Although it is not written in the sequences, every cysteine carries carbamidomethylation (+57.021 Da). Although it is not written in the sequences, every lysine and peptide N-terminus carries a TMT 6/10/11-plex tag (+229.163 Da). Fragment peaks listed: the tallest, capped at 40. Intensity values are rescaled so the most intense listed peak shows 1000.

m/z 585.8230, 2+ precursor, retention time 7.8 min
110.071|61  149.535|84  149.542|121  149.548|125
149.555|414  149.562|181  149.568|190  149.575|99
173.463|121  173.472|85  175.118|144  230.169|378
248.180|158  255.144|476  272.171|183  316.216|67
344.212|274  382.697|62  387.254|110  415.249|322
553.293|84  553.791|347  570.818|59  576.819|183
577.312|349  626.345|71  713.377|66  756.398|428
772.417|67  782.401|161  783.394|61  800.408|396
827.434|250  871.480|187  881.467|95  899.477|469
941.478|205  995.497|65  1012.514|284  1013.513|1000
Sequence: NAPNSSVPR
Match confidence: 99%
Other possibilities: none
Modified residues: only the fixed ones
Molecular formula: C46[13C]4H84N15[15N]O16
Precursor mass error: -3.5 ppm
Matched intensity: 55%
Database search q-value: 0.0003
Protein's organism: Chaetomium thermophilum
Fragment assignments:
| m/z | ion |
|---|---|
| 175.12 | y1 |
| 230.17 | whole tag |
| 255.14 | y2-NH3 |
| 272.17 | y2 |
| 316.22 | a1 |
| 344.21 | b1 |
| 387.25 | a2 |
| 415.25 | b2 |
| 576.82 | p-H2O++ |
| 577.31 | p-NH3++ |
| 626.35 | b4 |
| 713.38 | b5 |
| 756.40 | y7 |
| 772.42 | a6 |
| 782.40 | b6-H2O |
| 800.41 | b6 |
| 827.43 | y8 |
| 871.48 | a7 |
| 881.47 | b7-H2O |
| 899.48 | b7 |

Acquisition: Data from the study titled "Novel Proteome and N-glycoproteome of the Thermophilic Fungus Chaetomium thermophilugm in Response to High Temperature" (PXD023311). The sample derives from Thermochaetoides thermophila. Mycelium ground in liquid nitrogen, phenol extraction, trypsin digestion, TMT-10plex labelling, high-pH reversed-phase fractionation; HILIC glycopeptide enrichment with PNGase F deglycosylation; nanoLC-MS/MS data-dependent acquisition on Orbitrap. The sample: strain: CGMCC 3.17990; material: mycelium; medium: CCM medium; time: 3 days growth; temperature: 30, 50 and 55 °C mixed in one TMT set; fraction: 4. Protease: trypsin. Data were collected with HCD fragmentation on Q Exactive Plus.